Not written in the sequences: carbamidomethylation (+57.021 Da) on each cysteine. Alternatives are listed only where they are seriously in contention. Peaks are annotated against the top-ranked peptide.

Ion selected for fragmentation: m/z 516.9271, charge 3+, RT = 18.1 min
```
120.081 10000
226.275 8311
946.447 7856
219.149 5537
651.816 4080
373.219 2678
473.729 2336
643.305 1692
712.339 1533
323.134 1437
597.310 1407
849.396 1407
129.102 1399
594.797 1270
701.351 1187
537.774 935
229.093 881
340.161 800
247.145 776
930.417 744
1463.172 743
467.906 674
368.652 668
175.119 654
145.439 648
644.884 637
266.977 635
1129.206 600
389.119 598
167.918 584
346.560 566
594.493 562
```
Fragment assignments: 175.119 y1 | 373.219 y3 | 597.310 y5 | 712.339 y6 | 849.396 y7 | 946.447 y8 | 473.729 y8++ | 537.774 y9++ | 594.797 y10++ | 651.816 y11++ | 701.351 y12++ | 467.906 y12+++ | 247.145 b2 | 643.305 y11-NH3++ | 219.149 a2 | 229.093 NN internal | 120.081 F immonium
Interpretation: FVNNKPHDSHPTR [near certain, 99%]
Mods: none
Calculated monoisotopic mass: 1547.7593 Da
Share of listed intensity explained: 70%
Order not fixed by the main ion series: S9-H10, P11-T12

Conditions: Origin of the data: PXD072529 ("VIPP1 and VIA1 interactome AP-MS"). Species in the dataset: Synechocystis sp. PCC 6803 and Chlamydomonas reinhardtii. The sample: extract: co-immunoprecipitation eluate, in-gel trypsin digest. The digestion used trypsin. Which fragmentation method? HCD.